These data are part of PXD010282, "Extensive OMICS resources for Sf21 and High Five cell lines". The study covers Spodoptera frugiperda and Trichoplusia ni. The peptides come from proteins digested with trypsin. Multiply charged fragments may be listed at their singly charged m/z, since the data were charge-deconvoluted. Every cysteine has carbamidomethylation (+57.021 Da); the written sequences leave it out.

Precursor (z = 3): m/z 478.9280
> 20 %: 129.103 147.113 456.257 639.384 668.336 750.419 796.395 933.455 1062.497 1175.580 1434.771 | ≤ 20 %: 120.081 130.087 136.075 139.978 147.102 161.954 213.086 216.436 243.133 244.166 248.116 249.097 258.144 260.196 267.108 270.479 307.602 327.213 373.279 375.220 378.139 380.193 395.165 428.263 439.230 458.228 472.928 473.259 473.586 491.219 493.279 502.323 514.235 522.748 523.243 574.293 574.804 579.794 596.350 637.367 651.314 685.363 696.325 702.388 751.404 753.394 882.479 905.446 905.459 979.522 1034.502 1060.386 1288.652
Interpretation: RLGEPDQHELLK
Match probability: 99%
Other contenders: none
Calculated mass: 1433.7627 Da
Error: -0.4 ppm
Bond coverage: 8 of 11
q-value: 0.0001
Species: Trichoplusia ni
Measured neutral mass: 1433.762 Da
Fragment matches: 1062.497 is b9 | 668.336 is b6 | 456.257 is b4 | 1434.771 is precursor | 796.395 is b7 | 933.455 is b8 | 1175.580 is b10 | 147.113 is y1 | 639.384 is y5 | 750.419 is y6-NH3 | 129.103 is y1-H2O | 130.087 is y1-NH3 | 1034.502 is a9 | 905.459 is a8 | 375.220 is y6-H2O++ | 979.522 is y8 | 502.323 is y4 | 428.263 is a4 | 523.243 is b9-NH3++ | 260.196 is y2 | 651.314 is b6-NH3 | 327.213 is b3 | 522.748 is b9-H2O++ | 213.086 is int(PD) | 267.108 is int(HE) | 373.279 is y3 | 249.097 is int(HE-H2O) | 574.293 is y10-H2O++ | 395.165 is int(QHE) | 493.279 is int(HELL) | 380.193 is int(HEL) | 439.230 is b4-NH3 | 472.928 is precursor-H2O+++ | 458.228 is b8-H2O++ | 243.133 is int(EL)